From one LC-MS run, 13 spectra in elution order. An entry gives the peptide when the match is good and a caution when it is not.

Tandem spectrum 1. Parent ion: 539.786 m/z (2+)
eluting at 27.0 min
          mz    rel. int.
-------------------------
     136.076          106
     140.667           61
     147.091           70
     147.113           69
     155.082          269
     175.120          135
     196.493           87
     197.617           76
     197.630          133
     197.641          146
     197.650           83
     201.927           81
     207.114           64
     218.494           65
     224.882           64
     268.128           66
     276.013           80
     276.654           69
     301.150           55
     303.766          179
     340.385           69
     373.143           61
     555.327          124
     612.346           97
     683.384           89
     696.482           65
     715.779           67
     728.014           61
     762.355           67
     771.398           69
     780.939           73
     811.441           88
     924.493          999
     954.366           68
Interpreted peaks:
175.120	y1 +R
555.327	y5
612.346	y6 +G
683.384	y7 +A
811.441	y9 +GA
924.493	y10 +P(ox)
155.082	b2 +GP
268.128	b3 +P(ox)
Interpretation: GPP(ox)GAAGPP(ox)GLR (leaning)

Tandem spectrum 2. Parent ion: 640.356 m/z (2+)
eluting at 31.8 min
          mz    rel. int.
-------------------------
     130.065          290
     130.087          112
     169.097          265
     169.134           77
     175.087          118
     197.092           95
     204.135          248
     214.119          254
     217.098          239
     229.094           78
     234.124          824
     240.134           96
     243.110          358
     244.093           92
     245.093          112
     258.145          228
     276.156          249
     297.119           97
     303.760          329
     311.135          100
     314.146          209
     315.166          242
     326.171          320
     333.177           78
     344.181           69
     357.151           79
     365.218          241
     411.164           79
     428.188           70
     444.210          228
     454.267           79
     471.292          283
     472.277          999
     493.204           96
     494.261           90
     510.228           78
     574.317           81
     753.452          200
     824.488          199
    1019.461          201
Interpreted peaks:
276.156	y2 +Q(deam)K
472.277	y4 +PV
753.452	y7 +LPA
824.488	y8 +A
214.119	b2 +VN
130.087	y1-NH3
258.145	y2-H2O
454.267	y4-H2O
197.092	b2-NH3
311.135	b3-NH3
510.228	b5-NH3
314.146	internal NQA
326.171	internal PVQ(deam)
357.151	internal NNQ
365.218	internal PAPV
428.188	internal NNQA
494.261	internal PAPVQ(deam)
Interpretation: VNNQALPAPVQ(deam)K (fairly confident)
Chemical formula: C56H94N16O18

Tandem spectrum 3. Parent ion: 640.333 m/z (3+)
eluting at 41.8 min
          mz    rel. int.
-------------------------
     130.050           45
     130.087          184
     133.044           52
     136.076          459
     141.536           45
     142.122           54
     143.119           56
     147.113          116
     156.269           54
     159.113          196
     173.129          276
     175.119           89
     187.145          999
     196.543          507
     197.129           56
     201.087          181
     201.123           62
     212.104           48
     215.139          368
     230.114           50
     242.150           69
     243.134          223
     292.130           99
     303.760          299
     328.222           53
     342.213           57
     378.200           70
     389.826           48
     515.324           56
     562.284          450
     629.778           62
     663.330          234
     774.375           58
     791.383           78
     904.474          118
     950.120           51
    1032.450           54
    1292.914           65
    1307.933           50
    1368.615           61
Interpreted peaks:
147.113	y1 +K
378.200	y4 +SGS
562.284	y6 +PS
663.330	y7 +T
791.383	y8 +Q
904.474	y9 +L
215.139	b2 +TL
328.222	b3 +L
130.087	y1-NH3
197.129	b2-H2O
187.145	a2
201.087	internal EA
212.104	internal QT-H2O
230.114	internal QT
242.150	internal LQ
243.134	internal LE
Interpretation: TLLEAEN(deam)SRLQTPSSGSK (tentative); alternatively TLLEAENSRLQTPSSGSK selected as M+1 (doubtful)
A deamidated peptide is hard to tell from a heavier isotope of the unmodified one.
Taxon: Equus caballus

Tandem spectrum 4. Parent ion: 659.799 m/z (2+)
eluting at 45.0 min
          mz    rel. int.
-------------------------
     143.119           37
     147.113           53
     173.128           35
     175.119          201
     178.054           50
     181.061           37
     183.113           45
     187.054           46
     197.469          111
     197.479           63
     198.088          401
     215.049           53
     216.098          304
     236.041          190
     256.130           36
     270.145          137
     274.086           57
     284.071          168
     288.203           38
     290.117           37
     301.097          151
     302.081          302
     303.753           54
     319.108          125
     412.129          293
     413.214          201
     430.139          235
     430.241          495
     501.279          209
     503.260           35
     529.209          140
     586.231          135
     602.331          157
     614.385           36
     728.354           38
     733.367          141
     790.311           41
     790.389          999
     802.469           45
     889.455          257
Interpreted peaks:
175.119	y1 +R
430.241	y4 +PGT
501.279	y5 +A
602.331	y6 +T
733.367	y7 +M
790.389	y8 +G
889.455	y9 +V
215.049	b2 +C(pyrocam)A
302.081	b3 +S
430.139	b4 +Q
529.209	b5 +V
586.231	b6 +G
413.214	y4-NH3
284.071	b3-H2O
412.129	b4-H2O
187.054	a2
274.086	a3
198.088	internal SQ-H2O
216.098	internal SQ
256.130	internal PGT
270.145	internal TAP
290.117	internal GMT
Interpretation: C(pyrocam)ASQVGMTAPGTR (leaning)

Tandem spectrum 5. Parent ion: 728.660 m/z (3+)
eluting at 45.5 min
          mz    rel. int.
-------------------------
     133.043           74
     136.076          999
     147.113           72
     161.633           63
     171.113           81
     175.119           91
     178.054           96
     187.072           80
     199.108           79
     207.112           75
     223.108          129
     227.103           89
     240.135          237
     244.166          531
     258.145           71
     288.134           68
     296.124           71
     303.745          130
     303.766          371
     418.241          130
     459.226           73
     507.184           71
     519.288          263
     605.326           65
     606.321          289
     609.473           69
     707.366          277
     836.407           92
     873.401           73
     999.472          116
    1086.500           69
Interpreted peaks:
175.119	y1 +R
418.241	y4 +ATA
519.288	y5 +T
606.321	y6 +S
707.366	y7 +T
836.407	y8 +E
999.472	y9 +Y
1086.500	y10 +S
171.113	b2 +VA
258.145	b3 +S
240.135	b3-H2O
199.108	internal PE-CO
227.103	internal PE
136.076	imm. Y
Interpretation: VASFPESESYSYETSTATAR selected as M+1 (fairly confident)
Chemical formula: C94H139N23O37; Taxon: Equus caballus

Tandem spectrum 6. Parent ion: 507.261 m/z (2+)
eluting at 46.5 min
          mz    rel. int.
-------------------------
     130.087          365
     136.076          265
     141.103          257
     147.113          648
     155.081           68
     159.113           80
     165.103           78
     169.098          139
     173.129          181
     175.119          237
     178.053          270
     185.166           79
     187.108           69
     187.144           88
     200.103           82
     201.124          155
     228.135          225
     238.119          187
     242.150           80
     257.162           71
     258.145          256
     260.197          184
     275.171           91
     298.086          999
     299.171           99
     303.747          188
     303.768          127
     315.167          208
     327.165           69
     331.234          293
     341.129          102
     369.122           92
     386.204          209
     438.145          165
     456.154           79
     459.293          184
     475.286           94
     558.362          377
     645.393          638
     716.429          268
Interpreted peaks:
147.113	y1 +K
260.197	y2 +L
331.234	y3 +A
459.293	y4 +Q
558.362	y5 +V
645.393	y6 +S
716.429	y7 +A
298.086	b3 +C(pyrocam)GP
369.122	b4 +A
456.154	b5 +S
130.087	y1-NH3
438.145	b5-H2O
341.129	a4
141.103	internal PA-CO
155.081	internal GP
159.113	internal SV-CO
169.098	internal PA
187.108	internal SV
200.103	internal QA
228.135	internal VQ
258.145	internal ASV
299.171	internal VQA
315.167	internal SVQ
386.204	internal ASVQ
Interpretation: C(pyrocam)GPASVQALK (leaning)

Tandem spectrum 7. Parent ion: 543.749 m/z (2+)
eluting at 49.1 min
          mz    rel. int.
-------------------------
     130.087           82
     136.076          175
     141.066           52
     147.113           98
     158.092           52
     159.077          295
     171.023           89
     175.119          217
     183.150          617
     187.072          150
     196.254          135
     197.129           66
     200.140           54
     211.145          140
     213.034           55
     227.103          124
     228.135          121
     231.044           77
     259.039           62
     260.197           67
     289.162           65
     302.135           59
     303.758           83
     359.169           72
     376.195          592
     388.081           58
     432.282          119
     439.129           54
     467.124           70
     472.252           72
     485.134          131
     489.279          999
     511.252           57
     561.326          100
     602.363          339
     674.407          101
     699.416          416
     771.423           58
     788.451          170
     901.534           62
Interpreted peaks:
175.119	y1 +R
289.162	y2 +N
376.195	y3 +S
489.279	y4 +L
602.363	y5 +I
699.416	y6 +P
472.252	y8++ +DE
259.039	b2 +C(pyrocam)D
388.081	b3 +E
485.134	b4 +P
158.092	y1-NH3
359.169	y3-NH3
467.124	b4-H2O
231.044	a2
183.150	internal PI-CO
211.145	internal PI
227.103	internal EP
Interpretation: C(pyrocam)DEPILSNR (leaning)

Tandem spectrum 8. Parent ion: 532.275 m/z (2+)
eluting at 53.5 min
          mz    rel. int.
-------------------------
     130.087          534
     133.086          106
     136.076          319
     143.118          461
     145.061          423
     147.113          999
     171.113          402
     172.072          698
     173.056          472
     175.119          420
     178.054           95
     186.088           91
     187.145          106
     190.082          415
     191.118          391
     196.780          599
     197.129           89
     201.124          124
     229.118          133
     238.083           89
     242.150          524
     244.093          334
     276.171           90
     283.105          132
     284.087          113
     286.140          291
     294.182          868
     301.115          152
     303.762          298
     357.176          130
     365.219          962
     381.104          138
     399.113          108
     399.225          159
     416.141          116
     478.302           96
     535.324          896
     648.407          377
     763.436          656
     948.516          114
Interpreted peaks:
147.113	y1 +K
294.182	y2 +F
365.219	y3 +A
478.302	y4 +I
535.324	y5 +G
648.407	y6 +L
763.436	y7 +D
948.516	y9 +GQ
173.056	b2 +N(deam)G
301.115	b3 +Q
416.141	b4 +D
130.087	y1-NH3
276.171	y2-H2O
283.105	b3-H2O
284.087	b3-NH3
399.113	b4-NH3
145.061	a2
143.118	internal LG-CO
171.113	internal LG
186.088	internal GQ
201.124	internal DL-CO
229.118	internal DL
242.150	internal GIA
244.093	internal QD
286.140	internal DLG
357.176	internal QDL
399.225	internal DLGI
Interpretation: N(deam)GQDLGIAFK (confident)
Chemical formula: C47H74N12O16

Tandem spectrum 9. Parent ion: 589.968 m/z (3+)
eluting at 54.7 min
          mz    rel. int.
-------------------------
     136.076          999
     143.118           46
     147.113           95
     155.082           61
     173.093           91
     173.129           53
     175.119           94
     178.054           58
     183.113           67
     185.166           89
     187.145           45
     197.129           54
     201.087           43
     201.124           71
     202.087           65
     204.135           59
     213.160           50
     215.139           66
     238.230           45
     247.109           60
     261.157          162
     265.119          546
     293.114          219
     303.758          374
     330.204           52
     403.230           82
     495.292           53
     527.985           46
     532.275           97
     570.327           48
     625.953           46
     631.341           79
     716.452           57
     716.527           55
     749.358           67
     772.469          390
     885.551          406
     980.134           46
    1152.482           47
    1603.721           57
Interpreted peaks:
147.113	y1 +K
204.135	y2 +G
261.157	y3 +G
403.230	y5 +AA
532.275	y6 +E
631.341	y7 +V
201.124	b2 +LS
183.113	b2-H2O
173.129	a2
136.076	imm. Y
Interpretation: LSGTIYTAAEEVEAAGGK selected as M+1 (fairly confident)
Chemical formula: C76H123N19O29; Taxon: Equus caballus

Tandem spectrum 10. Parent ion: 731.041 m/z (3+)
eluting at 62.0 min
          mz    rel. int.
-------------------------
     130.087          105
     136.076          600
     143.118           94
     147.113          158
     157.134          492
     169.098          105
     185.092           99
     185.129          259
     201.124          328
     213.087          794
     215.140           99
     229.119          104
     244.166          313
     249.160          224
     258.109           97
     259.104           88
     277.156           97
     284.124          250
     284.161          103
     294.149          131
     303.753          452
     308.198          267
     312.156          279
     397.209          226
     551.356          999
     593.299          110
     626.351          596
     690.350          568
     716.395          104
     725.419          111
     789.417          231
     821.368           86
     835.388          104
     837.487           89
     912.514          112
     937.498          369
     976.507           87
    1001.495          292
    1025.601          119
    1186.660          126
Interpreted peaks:
147.113	y1 +K
294.149	y2 +M(ox)
593.299	y5 +ADL
690.350	y6 +P
789.417	y7 +V
1001.495	y9 +PD
185.129	b2 +AI
835.388	b7
130.087	y1-NH3
626.351	y6-CH4SO
725.419	y7-CH4SO
937.498	y9-CH4SO
397.209	b4-H2O
157.134	a2
284.124	internal PAD
312.156	internal PDV
136.076	imm. Y
Interpretation: AIETYQEVAALPDVPADLM(ox)K selected as M+1 (fairly confident)
Chemical formula: C97H156N22O33S; Taxon: Equus caballus

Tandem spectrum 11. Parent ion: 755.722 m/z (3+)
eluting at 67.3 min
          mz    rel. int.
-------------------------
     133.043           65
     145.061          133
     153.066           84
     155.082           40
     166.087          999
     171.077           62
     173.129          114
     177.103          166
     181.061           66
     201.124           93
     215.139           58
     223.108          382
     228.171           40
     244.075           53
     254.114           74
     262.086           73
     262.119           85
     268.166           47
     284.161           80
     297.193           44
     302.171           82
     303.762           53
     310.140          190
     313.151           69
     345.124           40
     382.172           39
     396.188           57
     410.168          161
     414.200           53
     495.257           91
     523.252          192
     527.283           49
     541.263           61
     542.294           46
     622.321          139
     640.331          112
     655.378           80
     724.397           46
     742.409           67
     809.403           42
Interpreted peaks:
166.087	y1 +F
223.108	y2 +G
310.140	y3 +S
541.263	b6
640.331	b7 +V
410.168	b5-H2O
523.252	b6-H2O
622.321	b7-H2O
145.061	internal SG
155.082	internal GP
173.129	internal LS-CO
201.124	internal LS
215.139	internal TL
228.171	internal VK
244.075	internal TC(cam)-H2O
262.086	internal TC(cam)
268.166	internal PGL
284.161	internal TLS-H2O
302.171	internal TLS
313.151	internal PSQ
414.200	internal PSQT
527.283	internal PSQTL
133.043	imm. C(cam)
Interpretation: ESGPGLVKPSQTLSLTC(cam)TVSGF (tentative)

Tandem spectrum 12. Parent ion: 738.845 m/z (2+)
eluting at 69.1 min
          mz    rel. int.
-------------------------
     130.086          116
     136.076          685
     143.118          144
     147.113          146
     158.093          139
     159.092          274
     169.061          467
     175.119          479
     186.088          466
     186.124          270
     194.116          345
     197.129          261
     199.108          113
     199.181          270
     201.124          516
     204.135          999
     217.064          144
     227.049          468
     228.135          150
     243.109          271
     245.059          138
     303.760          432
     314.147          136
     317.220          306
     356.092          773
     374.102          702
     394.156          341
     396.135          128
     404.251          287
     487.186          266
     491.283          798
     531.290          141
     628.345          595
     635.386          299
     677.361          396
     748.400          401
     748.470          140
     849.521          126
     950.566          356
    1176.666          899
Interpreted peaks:
147.113	y1 +K
204.135	y2 +G
317.220	y3 +L
404.251	y4 +S
491.283	y5 +S
677.361	y6 +W
748.400	y7 +A
245.059	b2 +C(pyrocam)T
374.102	b3 +E
487.186	b4 +L
130.086	y1-NH3
186.124	y2-H2O
227.049	b2-H2O
356.092	b3-H2O
217.064	a2
201.124	internal SL
228.135	internal LN
243.109	internal NQ
314.147	internal NQA
159.092	imm. W
Interpretation: C(pyrocam)TELNQAWSSLGK (leaning)

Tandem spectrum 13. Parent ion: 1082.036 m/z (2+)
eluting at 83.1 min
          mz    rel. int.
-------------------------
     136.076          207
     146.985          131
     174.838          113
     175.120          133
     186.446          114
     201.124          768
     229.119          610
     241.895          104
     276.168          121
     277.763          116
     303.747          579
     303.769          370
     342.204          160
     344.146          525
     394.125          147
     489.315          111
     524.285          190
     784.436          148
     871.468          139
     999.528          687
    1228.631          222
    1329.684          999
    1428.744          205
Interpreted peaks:
175.120	y1 +R
276.168	y2 +T
524.285	y4 +TF
784.436	y6 +LF
871.468	y7 +S
999.528	y9 +GA
1228.631	y11 +TQ
1329.684	y12 +T
1428.744	y13 +V
229.119	b2 +DI
342.204	b3 +L
201.124	a2
344.146	internal LDD
394.125	internal DDY
136.076	imm. Y
Interpretation: DILDDYVTTQGASLFTFTR (confident)
Chemical formula: C97H147N23O33; Taxon: Equus caballus; Peptide ends: one end was not made by the enzyme

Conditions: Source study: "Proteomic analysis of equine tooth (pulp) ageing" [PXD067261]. Sample organism: Equus caballus. The sample: material: dental pulp of cheek tooth; extract: guanidine hydrochloride extract. The digesting enzyme was trypsin. Instrument for these spectra: Q Exactive HF.